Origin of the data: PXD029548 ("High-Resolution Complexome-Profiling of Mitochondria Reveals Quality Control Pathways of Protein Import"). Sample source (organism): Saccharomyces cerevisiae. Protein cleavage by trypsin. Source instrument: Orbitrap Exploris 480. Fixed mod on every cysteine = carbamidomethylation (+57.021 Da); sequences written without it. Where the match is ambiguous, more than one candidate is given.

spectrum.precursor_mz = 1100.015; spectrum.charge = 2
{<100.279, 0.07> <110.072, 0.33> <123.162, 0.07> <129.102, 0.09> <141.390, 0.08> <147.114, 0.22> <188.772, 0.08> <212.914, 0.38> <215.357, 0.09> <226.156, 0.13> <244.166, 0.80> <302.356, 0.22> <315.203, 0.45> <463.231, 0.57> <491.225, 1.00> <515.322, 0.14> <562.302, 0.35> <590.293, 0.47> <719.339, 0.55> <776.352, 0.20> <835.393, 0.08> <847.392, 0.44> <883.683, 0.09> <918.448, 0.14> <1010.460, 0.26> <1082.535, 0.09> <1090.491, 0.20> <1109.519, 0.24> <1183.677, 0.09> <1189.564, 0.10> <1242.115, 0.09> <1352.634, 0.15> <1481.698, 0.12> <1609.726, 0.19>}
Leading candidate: (pyro)-QELHVEGAYVGDSSNDTVAPK [very high]
Monoisotopic mass: 2198.0128 Da
Explained intensity: 82%
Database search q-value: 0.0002
Protein's organism: Saccharomyces cerevisiae
Precursor neutral mass: 2198.015 Da
Order taken from the database: Q1-H4, G11-D12, S13-D16, T17-V18
Peak identities:
110.072,imm H
129.102,y1-H2O
147.114,y1
226.156,y2-H2O
244.166,y2
315.203,y3
463.231,a4
491.225,b4
515.322,y5
562.302,a5
590.293,b5
719.339,b6
776.352,b7
847.392,b8
918.448,y9
1010.460,b9
1090.491,y11
1109.519,b10
1189.564,y12
1352.634,y13
1609.726,y16